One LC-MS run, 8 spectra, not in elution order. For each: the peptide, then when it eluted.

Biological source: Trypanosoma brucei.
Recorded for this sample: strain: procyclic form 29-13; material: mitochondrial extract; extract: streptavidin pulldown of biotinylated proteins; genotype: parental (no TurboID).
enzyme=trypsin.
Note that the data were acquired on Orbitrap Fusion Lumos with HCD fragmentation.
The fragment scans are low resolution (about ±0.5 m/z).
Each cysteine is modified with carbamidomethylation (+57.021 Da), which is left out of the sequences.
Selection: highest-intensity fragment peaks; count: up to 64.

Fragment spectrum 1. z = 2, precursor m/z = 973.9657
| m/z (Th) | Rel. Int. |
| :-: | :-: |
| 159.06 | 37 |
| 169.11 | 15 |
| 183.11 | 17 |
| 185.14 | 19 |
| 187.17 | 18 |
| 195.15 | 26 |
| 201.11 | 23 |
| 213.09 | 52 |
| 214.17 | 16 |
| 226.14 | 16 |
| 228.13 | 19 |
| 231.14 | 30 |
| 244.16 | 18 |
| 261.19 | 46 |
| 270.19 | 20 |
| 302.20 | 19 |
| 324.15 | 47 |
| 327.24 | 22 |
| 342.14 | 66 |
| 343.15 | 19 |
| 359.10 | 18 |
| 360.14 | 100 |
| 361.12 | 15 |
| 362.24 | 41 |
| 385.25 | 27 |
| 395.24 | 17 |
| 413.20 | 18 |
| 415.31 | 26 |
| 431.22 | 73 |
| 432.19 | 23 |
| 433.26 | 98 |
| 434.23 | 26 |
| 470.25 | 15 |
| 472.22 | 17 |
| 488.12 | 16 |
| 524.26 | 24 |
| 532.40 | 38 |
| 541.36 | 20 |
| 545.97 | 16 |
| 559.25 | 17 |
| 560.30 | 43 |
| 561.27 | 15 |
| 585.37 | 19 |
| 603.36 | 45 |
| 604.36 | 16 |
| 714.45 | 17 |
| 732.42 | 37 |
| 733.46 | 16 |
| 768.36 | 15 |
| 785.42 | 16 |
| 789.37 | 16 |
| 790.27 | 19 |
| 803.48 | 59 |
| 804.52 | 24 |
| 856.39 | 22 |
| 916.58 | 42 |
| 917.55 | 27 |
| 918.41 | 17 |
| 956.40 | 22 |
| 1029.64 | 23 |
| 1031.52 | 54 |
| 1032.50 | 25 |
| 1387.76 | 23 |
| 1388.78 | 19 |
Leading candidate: [+42.0106]-STEAEDDQLLAEAVATNK
Estimated confidence: confident
Ion assignments:
* 360.14 = b3+
* 433.26 = y4+
* 431.22 = b4+
* 342.14 = b3-H2O+
* 803.48 = y8+
* 1031.52 = b9+
* 213.09 = b2-H2O+
* 261.19 = y2+
* 603.36 = y6+
* 560.30 = b5+
* 916.58 = y9+
* 362.24 = y3+
* 532.40 = y5+
* 732.42 = y7+
* 231.14 = b2+
* 917.55 = y9+ M+1
* 434.23 = y4+ M+1
* 415.31 = y4-H2O+
* 1032.50 = b9+ M+1
* 804.52 = y8+ M+1
* 1387.76 = y13+
* 1029.64 = y10+
* 432.19 = b4+ M+1
* 585.37 = y6-H2O+
* 1388.78 = y13+ M+1
* 790.27 = b7+
* 244.16 = y2-NH3+
* 413.20 = b4-H2O+
* 918.41 = b8+
* 714.45 = y7-H2O+
* 733.46 = y7+ M+1
* 604.36 = y6+ M+1
* 785.42 = y8-H2O+ or y15-H2O++
* 361.12 = b3+ M+1
* 561.27 = b5+ M+1
Eluted at 58.6 min

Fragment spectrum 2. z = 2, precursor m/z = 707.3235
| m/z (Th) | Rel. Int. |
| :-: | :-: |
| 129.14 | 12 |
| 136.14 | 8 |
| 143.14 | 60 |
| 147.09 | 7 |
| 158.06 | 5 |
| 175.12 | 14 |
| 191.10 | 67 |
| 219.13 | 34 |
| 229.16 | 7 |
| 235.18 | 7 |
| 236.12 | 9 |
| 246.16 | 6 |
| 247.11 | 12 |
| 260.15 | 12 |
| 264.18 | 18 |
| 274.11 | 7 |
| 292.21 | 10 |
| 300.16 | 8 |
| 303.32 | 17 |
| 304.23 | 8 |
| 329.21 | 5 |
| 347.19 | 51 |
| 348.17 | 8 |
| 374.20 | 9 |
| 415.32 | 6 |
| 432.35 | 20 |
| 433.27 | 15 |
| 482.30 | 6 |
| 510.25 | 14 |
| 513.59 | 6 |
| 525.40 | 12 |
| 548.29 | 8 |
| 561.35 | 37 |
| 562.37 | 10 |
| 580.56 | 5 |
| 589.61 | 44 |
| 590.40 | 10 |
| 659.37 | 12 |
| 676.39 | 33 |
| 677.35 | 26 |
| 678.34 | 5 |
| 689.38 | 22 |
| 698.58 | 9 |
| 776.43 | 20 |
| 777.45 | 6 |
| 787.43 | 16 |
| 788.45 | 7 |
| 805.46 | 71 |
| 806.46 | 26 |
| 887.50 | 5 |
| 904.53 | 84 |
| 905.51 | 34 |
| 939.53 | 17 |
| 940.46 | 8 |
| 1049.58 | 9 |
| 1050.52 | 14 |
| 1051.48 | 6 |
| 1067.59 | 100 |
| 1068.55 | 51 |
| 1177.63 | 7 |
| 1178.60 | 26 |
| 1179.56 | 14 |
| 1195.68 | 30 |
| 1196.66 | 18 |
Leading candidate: SMQYVEDEERK
Estimated confidence: confident
Ion assignments:
* 1067.59 = y8+
* 904.53 = y7+
* 805.46 = y6+
* 191.10 = a2+
* 347.19 = b3+
* 1068.55 = y8+ M+1
* 561.35 = y4+
* 219.13 = b2+
* 905.51 = y7+ M+1
* 676.39 = y5+
* 1195.68 = y9+
* 806.46 = y6+ M+1
* 1178.60 = y9-NH3+
* 432.35 = y3+
* 1196.66 = y9+ M+1
* 303.32 = y2+
* 787.43 = y6-H2O+
* 1050.52 = y8-NH3+
* 1179.56 = y9-NH3+ M+1
* 510.25 = b4+
* 129.14 = y1-H2O+
* 659.37 = y5-NH3+
* 525.40 = y8-H2O++
* 562.37 = y4+ M+1
* 698.58 = precursor-H2O++
* 1049.58 = y8-H2O+
* 136.14 = immonium Y
* 1177.63 = y9-H2O+
* 147.09 = y1+
* 482.30 = a4+
* 415.32 = y3-NH3+
* 1051.48 = y8-NH3+ M+1
* 887.50 = y7-NH3+
* 329.21 = b3-H2O+
Eluted at 26.1 min

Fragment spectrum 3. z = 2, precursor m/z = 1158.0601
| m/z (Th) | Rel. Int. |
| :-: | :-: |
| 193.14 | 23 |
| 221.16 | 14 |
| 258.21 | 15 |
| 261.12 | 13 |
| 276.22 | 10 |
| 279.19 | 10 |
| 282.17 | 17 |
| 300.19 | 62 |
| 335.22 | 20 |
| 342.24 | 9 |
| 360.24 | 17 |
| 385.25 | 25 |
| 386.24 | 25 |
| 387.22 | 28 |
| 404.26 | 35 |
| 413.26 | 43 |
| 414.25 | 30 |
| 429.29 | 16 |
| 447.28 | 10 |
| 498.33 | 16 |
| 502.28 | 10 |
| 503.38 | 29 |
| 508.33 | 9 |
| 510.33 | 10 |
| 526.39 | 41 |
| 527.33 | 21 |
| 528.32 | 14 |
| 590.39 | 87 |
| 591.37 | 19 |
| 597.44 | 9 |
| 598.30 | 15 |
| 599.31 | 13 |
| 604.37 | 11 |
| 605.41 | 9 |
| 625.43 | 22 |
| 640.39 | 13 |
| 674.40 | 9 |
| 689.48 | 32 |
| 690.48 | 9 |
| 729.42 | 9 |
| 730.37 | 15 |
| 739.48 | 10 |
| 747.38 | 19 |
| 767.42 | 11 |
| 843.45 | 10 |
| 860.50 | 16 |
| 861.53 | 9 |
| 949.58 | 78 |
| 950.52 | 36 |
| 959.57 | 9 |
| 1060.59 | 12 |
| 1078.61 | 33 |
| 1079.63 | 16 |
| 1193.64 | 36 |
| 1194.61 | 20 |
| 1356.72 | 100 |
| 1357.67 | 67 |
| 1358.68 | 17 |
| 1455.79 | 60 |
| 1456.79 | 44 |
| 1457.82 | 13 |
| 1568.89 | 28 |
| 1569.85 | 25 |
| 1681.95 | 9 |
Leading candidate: GYNPSDLLVYDEPYVSVQEK
Estimated confidence: confident
Ion assignments:
* 1356.72 = y11+
* 590.39 = y5+
* 949.58 = y8+
* 1357.67 = y11+ M+1
* 1455.79 = y12+
* 1456.79 = y12+ M+1
* 1193.64 = y10+
* 950.52 = y8+ M+1
* 404.26 = y3+
* 1078.61 = y9+
* 689.48 = y6+
* 503.38 = y4+
* 1568.89 = y13+
* 387.22 = y3-NH3+
* 1569.85 = y13+ M+1
* 193.14 = a2+
* 1194.61 = y10+ M+1
* 335.22 = b3+
* 591.37 = y5+ M+1
* 747.38 = b7+
* 860.50 = b8+
* 1079.63 = y9+ M+1
* 258.21 = y2-H2O+
* 730.37 = b7-NH3+
* 221.16 = b2+
* 1060.59 = y9-H2O+
* 276.22 = y2+
* 843.45 = b8-NH3+
* 502.28 = b5-NH3+
* 959.57 = b9+
* 1681.95 = y14+
* 690.48 = y6+ M+1
* 597.44 = y10++
* 729.42 = b7-H2O+
* 861.53 = b8+ M+1
Eluted at 61.4 min

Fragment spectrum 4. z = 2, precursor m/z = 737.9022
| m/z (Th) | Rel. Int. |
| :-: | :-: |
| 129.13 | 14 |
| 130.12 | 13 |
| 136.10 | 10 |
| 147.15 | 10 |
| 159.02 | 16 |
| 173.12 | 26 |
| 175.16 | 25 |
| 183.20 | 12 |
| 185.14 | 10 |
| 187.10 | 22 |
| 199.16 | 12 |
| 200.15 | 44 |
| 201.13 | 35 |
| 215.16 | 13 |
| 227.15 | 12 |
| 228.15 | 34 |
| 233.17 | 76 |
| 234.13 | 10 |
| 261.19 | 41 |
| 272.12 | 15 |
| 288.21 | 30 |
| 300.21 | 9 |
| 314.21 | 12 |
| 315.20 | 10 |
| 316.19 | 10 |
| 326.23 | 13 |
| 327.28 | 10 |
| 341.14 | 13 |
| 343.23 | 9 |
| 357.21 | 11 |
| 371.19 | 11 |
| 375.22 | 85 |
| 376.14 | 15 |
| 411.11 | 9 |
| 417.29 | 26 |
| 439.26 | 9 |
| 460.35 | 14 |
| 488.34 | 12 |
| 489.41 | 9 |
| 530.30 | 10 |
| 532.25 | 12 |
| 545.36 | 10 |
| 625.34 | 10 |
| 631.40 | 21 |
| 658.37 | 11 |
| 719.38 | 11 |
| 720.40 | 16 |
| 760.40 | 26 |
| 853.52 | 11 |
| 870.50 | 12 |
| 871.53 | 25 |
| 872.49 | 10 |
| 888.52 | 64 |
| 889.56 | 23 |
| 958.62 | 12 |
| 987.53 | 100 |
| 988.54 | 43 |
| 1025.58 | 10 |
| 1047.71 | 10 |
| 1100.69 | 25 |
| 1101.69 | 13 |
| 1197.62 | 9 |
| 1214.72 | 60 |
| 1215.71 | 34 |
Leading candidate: FINIVQEVDEIR
Estimated confidence: confident
Ion assignments:
* 987.53 = y8+
* 375.22 = b3+
* 233.17 = a2+
* 888.52 = y7+
* 1214.72 = y10+
* 988.54 = y8+ M+1
* 261.19 = b2+
* 1215.71 = y10+ M+1
* 288.21 = y2+
* 417.29 = y3+
* 760.40 = y6+
* 1100.69 = y9+
* 175.16 = y1+
* 889.56 = y7+ M+1
* 631.40 = y5+
* 376.14 = b3+ M+1
* 460.35 = a4+
* 1101.69 = y9+ M+1
* 532.25 = y4+
* 488.34 = b4+
* 870.50 = y7-H2O+
* 357.21 = b3-H2O+
* 1197.62 = y10-NH3+
Eluted at 66.3 min

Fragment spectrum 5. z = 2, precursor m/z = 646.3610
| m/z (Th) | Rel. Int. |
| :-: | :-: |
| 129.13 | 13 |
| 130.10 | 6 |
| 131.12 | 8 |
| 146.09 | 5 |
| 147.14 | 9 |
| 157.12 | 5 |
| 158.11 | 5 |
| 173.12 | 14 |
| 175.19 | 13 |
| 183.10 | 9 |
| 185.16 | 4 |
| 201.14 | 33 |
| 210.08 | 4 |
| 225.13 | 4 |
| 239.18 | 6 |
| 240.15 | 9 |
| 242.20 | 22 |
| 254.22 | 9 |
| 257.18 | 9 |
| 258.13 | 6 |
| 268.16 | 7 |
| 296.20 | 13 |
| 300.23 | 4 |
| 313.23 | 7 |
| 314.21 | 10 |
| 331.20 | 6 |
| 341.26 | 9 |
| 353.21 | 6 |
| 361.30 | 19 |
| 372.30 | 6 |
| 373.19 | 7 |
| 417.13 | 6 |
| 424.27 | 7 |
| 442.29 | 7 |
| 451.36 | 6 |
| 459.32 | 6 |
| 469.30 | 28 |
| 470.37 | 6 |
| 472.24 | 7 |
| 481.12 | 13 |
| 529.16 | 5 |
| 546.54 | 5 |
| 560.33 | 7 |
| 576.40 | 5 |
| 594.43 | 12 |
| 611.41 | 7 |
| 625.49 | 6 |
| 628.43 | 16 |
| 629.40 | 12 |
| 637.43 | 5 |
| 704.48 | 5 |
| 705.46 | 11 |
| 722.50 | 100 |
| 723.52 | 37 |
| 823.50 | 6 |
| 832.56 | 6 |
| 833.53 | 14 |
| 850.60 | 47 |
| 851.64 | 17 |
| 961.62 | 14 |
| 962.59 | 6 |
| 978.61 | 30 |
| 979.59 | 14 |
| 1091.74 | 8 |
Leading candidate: EALQQPRPPQK
Estimated confidence: confident
Ion assignments:
* 722.50 = y6+
* 850.60 = y7+
* 723.52 = y6+ M+1
* 201.14 = b2+
* 978.61 = y8+
* 469.30 = y4+
* 851.64 = y7+ M+1
* 961.62 = y8-NH3+
* 979.59 = y8+ M+1
* 173.12 = a2+
* 833.53 = y7-NH3+
* 296.20 = b3-H2O+
* 129.13 = y1-H2O+
* 705.46 = y6-NH3+
* 314.21 = b3+
* 257.18 = y2-H2O+
* 147.14 = y1+
* 183.10 = b2-H2O+
* 1091.74 = y9+
* 424.27 = b4-H2O+
* 313.23 = y5++
* 442.29 = b4+
* 823.50 = b7+
* 832.56 = y7-H2O+
* 625.49 = y5+
* 962.59 = y8-NH3+ M+1
* 470.37 = y4+ M+1
* 451.36 = y4-H2O+
* 372.30 = y3+
* 546.54 = y9++
* 704.48 = y6-H2O+
* 637.43 = precursor-H2O++
Eluted at 23.6 min

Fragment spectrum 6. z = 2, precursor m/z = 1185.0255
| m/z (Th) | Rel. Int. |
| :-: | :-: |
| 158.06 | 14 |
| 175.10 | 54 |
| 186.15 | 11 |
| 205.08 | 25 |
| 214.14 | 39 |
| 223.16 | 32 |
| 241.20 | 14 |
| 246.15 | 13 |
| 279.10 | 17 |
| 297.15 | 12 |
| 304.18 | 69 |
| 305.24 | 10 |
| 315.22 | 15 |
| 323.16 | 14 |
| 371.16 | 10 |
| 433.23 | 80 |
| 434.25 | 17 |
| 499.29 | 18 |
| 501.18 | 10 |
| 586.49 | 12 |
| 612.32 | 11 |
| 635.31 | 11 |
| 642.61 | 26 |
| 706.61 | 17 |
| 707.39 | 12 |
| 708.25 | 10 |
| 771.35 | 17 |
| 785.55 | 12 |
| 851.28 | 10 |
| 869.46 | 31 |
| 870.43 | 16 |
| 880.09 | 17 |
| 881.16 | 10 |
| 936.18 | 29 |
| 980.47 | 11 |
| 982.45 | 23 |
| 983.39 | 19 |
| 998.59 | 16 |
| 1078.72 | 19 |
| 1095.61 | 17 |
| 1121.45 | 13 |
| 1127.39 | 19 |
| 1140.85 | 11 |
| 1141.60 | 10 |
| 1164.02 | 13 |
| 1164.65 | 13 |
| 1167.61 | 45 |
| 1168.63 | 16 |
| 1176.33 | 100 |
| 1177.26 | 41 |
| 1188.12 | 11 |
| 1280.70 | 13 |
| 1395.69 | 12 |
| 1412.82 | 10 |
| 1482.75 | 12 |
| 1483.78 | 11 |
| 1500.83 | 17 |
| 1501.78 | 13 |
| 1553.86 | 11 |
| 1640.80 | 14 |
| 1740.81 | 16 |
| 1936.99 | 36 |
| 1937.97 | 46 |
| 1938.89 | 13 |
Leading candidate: VNVGELSEEEREEYASDEER
Estimated confidence: confident
Ion assignments:
* 1176.33 = precursor-H2O++
* 433.23 = y3+
* 304.18 = y2+
* 175.10 = y1+
* 1937.97 = b17+ M+1
* 214.14 = b2+
* 1936.99 = b17+
* 869.46 = y7+
* 936.18 = y15++
* 642.61 = y10++
* 1078.72 = y18++
* 1127.39 = y9+
* 499.29 = b5+
* 771.35 = y12++
* 434.25 = y3+ M+1
* 1500.83 = b13+
* 1740.81 = y14-NH3+
* 998.59 = y8+
* 870.43 = y7+ M+1
* 158.06 = y1-NH3+
* 1501.78 = b13+ M+1
* 1395.69 = y11-NH3+
* 1482.75 = b13-H2O+
* 980.47 = y8-H2O+
* 186.15 = a2+
* 612.32 = b6+
* 635.31 = y5+
* 1412.82 = y11+
Eluted at 40.1 min

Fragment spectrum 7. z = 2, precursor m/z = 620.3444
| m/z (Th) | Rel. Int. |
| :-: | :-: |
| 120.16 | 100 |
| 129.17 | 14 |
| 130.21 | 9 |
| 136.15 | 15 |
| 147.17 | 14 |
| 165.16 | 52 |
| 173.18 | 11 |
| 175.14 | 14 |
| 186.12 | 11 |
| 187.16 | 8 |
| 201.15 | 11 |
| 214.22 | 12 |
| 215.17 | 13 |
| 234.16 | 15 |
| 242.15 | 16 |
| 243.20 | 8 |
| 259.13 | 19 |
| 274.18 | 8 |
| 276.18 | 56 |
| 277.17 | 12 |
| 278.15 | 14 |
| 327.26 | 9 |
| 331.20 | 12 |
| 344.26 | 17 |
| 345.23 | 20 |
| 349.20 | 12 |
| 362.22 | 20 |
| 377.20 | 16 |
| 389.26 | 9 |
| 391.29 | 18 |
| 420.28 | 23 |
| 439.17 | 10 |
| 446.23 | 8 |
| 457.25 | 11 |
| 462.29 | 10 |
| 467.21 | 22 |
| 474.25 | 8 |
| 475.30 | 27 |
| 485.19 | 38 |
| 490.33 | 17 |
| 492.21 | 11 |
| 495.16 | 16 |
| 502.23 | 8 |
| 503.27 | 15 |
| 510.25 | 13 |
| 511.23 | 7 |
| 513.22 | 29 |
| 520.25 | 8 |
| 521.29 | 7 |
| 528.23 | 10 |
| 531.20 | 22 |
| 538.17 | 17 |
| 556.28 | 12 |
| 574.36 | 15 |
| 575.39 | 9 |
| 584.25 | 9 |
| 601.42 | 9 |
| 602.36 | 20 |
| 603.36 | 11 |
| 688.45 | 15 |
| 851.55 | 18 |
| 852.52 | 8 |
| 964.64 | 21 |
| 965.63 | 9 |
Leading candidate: FQLYNVIQSK
Estimated confidence: confident
Ion assignments:
* 276.18 = b2+
* 475.30 = y4+
* 964.64 = y8+
* 362.22 = y3+
* 259.13 = b2-NH3+
* 851.55 = y7+
* 344.26 = y3-H2O+
* 136.15 = immonium Y
* 574.36 = y5+
* 688.45 = y6+
* 234.16 = y2+
* 129.17 = y1-H2O+
* 147.17 = y1+
* 389.26 = b3+
* 965.63 = y8+ M+1
* 852.52 = y7+ M+1
Eluted at 52.0 min

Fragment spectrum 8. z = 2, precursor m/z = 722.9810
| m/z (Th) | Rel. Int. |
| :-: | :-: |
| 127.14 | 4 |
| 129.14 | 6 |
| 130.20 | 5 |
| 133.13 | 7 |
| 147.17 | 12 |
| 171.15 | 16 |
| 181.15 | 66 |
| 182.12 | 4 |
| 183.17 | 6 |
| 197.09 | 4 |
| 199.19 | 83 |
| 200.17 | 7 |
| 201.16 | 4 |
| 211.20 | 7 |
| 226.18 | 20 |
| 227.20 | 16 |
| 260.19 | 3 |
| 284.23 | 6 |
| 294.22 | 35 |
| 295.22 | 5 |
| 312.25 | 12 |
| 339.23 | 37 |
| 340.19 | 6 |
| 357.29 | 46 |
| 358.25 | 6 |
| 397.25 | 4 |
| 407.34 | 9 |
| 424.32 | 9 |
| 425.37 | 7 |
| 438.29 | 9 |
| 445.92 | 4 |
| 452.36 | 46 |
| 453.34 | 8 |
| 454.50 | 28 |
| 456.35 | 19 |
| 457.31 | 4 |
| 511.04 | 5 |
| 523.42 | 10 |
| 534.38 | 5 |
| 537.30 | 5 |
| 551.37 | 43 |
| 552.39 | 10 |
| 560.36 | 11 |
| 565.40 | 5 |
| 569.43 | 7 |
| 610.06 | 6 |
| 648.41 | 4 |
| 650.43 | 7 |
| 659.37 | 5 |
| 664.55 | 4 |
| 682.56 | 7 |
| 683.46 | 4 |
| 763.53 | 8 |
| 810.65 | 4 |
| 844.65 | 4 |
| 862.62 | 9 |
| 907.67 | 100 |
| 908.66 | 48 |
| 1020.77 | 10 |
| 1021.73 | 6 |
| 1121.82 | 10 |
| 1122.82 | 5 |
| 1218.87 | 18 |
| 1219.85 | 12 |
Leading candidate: ILPTIPQLIVPIK
Estimated confidence: confident
Ion assignments:
* 907.67 = y8+
* 199.19 = a2+
* 908.66 = y8+ M+1
* 357.29 = y3+
* 551.37 = y5-H2O+
* 339.23 = y3-H2O+
* 454.50 = y8++
* 456.35 = y4+
* 1218.87 = y11+
* 227.20 = b2+
* 1219.85 = y11+ M+1
* 147.17 = y1+
* 1020.77 = y9+
* 1121.82 = y10+
* 438.29 = y4-H2O+
* 407.34 = b4-H2O+
* 763.53 = b7+
* 425.37 = b4+
* 682.56 = y6+
* 569.43 = y5+
* 610.06 = y11++
* 358.25 = y3+ M+1
* 1021.73 = y9+ M+1
* 129.14 = y1-H2O+
* 1122.82 = y10+ M+1
* 511.04 = y9++
* 457.31 = y4+ M+1
* 397.25 = a4+
* 683.46 = y6+ M+1
* 810.65 = y7+
* 664.55 = y6-H2O+
* 260.19 = y2+
Eluted at 74.5 min